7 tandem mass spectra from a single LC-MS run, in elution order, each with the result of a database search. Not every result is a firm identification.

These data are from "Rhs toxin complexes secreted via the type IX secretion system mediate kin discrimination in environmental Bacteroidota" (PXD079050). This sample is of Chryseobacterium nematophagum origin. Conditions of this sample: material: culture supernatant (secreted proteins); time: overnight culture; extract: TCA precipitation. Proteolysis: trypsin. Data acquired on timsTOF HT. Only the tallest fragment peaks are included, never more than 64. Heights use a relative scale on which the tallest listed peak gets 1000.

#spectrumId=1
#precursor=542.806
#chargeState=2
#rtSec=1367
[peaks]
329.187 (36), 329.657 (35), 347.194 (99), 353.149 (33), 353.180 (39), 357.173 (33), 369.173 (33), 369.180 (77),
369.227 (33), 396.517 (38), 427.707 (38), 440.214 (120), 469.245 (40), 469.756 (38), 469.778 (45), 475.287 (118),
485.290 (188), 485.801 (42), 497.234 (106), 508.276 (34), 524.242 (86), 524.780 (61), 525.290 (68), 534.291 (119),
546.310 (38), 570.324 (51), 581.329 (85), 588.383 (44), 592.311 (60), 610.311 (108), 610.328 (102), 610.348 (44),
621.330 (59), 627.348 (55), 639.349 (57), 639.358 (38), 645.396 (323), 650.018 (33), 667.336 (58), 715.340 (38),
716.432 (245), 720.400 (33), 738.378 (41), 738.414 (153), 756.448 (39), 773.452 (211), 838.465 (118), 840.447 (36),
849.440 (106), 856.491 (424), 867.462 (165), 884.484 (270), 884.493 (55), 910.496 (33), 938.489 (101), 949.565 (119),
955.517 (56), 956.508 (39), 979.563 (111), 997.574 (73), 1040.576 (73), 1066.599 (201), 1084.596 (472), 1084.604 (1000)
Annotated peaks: y3 347.194; y4 475.287; y5 588.383; y6 645.396; y7 716.432; y8 773.452; y9 856.491; y10++ 485.290; b4 369.180; b5 440.214; b6 497.234; b7 610.328; b8 738.414; b9 867.462; b10 938.489; b10++ 469.756; y3-H2O 329.187; y9-H2O 838.465; b7-H2O 592.311; b8-H2O 720.400; b9-H2O 849.440; a6 469.245; a10 910.496; precursor-NH3++ 534.291; precursor 1084.604
Best match: DLT[Dehydrated]GAGLKEAK
Assignment confidence: fairly high, 90%
Not ruled out: none close
Calculated monoisotopic mass: 1083.5924 Da

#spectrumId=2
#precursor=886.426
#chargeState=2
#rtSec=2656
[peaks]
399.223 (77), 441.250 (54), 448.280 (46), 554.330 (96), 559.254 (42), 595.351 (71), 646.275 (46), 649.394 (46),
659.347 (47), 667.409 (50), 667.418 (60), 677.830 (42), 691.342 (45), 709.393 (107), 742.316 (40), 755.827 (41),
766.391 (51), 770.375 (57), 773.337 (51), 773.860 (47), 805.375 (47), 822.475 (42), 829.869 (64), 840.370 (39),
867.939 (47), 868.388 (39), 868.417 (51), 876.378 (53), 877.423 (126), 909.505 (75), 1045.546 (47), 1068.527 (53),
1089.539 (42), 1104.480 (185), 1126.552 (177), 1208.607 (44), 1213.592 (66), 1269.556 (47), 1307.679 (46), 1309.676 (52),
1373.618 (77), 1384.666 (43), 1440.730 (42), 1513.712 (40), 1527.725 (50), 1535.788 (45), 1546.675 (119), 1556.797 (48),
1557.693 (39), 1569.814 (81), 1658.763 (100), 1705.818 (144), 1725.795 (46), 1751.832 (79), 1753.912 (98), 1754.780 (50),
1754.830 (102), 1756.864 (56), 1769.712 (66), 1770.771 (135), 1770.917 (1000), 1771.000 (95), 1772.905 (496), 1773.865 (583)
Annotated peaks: y4 448.280; y5 595.351; y6 709.393; y7 822.475; y8 909.505; y10 1126.552; y11 1213.592; y12 1373.618; y14++ 773.337; y15 1658.763; y15++ 829.869; b4 399.223; b5 559.254; b6 646.275; precursor-H2O++ 877.423
Best match: LLGN[Deamidated]C[Carbamidomethyl]SGC[Carbamidomethyl]SLNFSTLK
Assignment confidence: fairly high, 95%
Not ruled out: none close
Calculated monoisotopic mass: 1770.8281 Da

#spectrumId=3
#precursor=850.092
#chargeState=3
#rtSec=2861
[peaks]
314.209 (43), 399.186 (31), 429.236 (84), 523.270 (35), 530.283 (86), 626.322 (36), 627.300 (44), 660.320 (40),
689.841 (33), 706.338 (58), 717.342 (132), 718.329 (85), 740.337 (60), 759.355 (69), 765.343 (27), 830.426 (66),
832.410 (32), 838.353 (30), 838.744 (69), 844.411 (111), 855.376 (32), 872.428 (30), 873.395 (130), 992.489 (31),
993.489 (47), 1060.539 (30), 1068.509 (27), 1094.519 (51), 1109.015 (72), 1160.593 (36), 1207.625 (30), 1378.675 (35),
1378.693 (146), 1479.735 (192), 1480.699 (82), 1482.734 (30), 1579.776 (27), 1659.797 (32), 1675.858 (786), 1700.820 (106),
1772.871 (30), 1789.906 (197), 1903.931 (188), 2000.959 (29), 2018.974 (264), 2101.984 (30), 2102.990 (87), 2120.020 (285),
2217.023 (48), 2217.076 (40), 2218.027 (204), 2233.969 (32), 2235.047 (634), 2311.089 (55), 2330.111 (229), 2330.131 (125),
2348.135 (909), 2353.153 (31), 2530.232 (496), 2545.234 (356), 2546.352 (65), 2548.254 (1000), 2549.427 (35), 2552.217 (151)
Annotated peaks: y4 523.270; y5 660.320; y6 717.342; y7 830.426; y8 993.489; y10 1207.625; y12 1378.693; y12++ 689.841; y13 1479.735; y15 1675.858; y16 1789.906; y18 2018.974; y19 2120.020; y20 2235.047; y21 2348.135; b3 314.209; b4 429.236; b5 530.283; b7 759.355; b8 873.395; y16-NH3 1772.871; y18-H2O 2000.959; y19-H2O 2101.984; y19-NH3 2102.990; y20-H2O 2217.023; y20-NH3 2218.027; y20-H2O++ 1109.015; y21-H2O 2330.111; b6-H2O 626.322; b6-NH3 627.300; b8-H2O 855.376; b16-H2O 1700.820; precursor-NH3+++ 844.411; precursor 2548.254
Best match: SLLDTNN[Deamidated]NPVTGNLTYLGHAYNR
Assignment confidence: low, 60%
Not ruled out: SLLDTN[Deamidated]NNPVTGNLTYLGHAYNR - very low, 35%

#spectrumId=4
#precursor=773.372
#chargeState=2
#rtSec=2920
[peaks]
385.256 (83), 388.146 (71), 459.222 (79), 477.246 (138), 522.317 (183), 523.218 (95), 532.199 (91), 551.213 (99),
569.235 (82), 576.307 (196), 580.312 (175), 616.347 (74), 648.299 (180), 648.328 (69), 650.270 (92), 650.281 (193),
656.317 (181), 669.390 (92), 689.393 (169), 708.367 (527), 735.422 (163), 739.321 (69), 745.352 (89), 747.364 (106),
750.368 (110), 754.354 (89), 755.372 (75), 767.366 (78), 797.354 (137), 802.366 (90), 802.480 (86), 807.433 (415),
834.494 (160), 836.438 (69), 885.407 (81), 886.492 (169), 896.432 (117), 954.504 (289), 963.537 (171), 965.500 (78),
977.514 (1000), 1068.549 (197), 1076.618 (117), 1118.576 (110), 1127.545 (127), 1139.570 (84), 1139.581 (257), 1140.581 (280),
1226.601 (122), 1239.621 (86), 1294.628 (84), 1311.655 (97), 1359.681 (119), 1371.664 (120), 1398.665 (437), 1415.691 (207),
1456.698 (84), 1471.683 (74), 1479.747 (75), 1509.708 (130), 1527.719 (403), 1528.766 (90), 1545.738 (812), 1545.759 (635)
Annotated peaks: y4 580.312; y5 708.367; y6 807.433; y7 954.504; y8 1068.549; y9 1139.581; y11 1311.655; y11++ 656.317; y12 1398.665; y11-NH3 1294.628; precursor 1545.738; y9 iso1 1140.581
Best match: FSN[Deamidated]GANFVQELYR
Assignment confidence: fairly high, 95%
Not ruled out: none close
Calculated monoisotopic mass: 1544.7260 Da

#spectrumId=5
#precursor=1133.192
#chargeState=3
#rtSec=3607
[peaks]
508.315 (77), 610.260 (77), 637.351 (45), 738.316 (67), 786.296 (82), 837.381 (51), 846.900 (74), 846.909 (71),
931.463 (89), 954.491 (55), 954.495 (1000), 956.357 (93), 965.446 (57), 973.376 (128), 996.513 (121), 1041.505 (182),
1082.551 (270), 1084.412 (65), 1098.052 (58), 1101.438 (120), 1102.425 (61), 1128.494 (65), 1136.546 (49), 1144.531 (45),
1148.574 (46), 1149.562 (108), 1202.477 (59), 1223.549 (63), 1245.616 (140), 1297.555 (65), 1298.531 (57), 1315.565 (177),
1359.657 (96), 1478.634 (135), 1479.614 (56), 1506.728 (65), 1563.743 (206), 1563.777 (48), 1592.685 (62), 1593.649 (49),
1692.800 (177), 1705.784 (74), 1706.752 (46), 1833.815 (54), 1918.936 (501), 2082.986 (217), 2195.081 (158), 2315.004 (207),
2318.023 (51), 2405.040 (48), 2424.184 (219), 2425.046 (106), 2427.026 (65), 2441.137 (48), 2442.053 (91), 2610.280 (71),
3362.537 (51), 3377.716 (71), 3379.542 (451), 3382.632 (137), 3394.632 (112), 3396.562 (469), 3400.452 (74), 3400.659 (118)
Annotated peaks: y4 508.315; y5 637.351; y8 954.495; y9 1082.551; y10 1245.616; y11 1359.657; y12 1506.728; y13 1563.743; y16++ 931.463; y17 1918.936; y18++ 1041.505; y19 2195.081; y19++ 1098.052; y20++ 1148.574; y21 2424.184; y22 2610.280; b7 973.376; b8 1101.438; b9 1202.477; b10 1315.565; b11 1478.634; b13 1592.685; b14 1705.784; b15 1833.815; b19 2315.004; b7-NH3 956.357; b8-NH3 1084.412; b10-H2O 1297.555; b10-NH3 1298.531; b20-H2O 2425.046; precursor 3396.562
Best match: ENQWDNWQTLYGGIQGFNYQPGYEYVVK selected as M+1
Assignment confidence: fairly high, 90%
Not ruled out: none close
Calculated monoisotopic mass: 3395.5524 Da

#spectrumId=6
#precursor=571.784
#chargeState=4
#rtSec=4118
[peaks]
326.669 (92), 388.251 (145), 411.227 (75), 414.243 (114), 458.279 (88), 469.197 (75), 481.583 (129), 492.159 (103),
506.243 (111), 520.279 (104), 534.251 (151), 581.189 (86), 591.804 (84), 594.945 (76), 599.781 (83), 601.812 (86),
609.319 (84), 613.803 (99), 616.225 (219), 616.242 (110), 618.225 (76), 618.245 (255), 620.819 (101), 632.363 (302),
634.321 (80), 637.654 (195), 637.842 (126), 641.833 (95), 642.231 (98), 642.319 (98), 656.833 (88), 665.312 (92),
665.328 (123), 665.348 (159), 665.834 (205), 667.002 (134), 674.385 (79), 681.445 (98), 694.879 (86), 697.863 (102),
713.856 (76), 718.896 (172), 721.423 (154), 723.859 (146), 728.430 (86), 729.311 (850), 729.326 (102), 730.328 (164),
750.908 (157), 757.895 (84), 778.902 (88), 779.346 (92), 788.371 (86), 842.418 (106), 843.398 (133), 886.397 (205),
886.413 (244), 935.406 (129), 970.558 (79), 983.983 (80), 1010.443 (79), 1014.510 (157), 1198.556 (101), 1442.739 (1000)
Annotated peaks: y4 388.251; y6 634.321; y8 886.413; y9 1014.510; y12++ 665.328; y13 1442.739; y13+++ 481.583; b5 616.225; b6 729.311; y11-H2O++ 591.804; b6-CH4SO 665.312; int EELD[Dehydrated] 469.197
Best match: M[Oxidation]EELD[Dehydrated]LILESVKHDMDAAVK
Assignment confidence: very low, 15%
Not ruled out: M[Oxidation]E[Dehydrated]ELDLILESVKHDMDAAVK - very low, 10%; M[Oxidation]EE[Dehydrated]LDLILESVKHDMDAAVK - very low, 10%

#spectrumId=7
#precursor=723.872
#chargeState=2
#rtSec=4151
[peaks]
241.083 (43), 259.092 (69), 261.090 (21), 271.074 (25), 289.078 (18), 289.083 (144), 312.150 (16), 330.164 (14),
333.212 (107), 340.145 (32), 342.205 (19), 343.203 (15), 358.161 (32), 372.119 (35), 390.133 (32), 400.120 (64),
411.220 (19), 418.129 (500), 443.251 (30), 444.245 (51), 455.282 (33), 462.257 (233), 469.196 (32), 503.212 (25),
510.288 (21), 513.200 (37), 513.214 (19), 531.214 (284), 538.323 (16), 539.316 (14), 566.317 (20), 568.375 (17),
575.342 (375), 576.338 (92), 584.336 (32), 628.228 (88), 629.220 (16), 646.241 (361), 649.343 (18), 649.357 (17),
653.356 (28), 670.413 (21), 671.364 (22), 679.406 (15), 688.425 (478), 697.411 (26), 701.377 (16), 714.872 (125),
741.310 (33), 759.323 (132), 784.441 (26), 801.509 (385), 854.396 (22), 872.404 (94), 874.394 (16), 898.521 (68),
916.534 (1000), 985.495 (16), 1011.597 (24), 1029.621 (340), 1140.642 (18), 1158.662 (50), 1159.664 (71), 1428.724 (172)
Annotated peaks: y3 333.212; y4 462.257; y5 575.342; y6 688.425; y7 801.509; y8 916.534; y9 1029.621; y10 1158.662; b2 289.083; b3 418.129; b4 531.214; b5 646.241; b6 759.323; b7 872.404; b8 985.495; y4-H2O 444.245; y6-H2O 670.413; y8-H2O 898.521; y10-H2O 1140.642; b2-H2O 271.074; b3-H2O 400.120; b4-H2O 513.200; b5-H2O 628.228; b6-H2O 741.310; b7-H2O 854.396; a2 261.090; a3 390.133; precursor-H2O++ 714.872; int EE-H2O 241.083; int EE 259.092; int LES 330.164; int LDL 342.205; int ELD 358.161; int ILES 443.251; y10 iso1 1159.664
Best match: [Formyl]-MEELDLILESVK
Assignment confidence: medium, 65%
Not ruled out: none close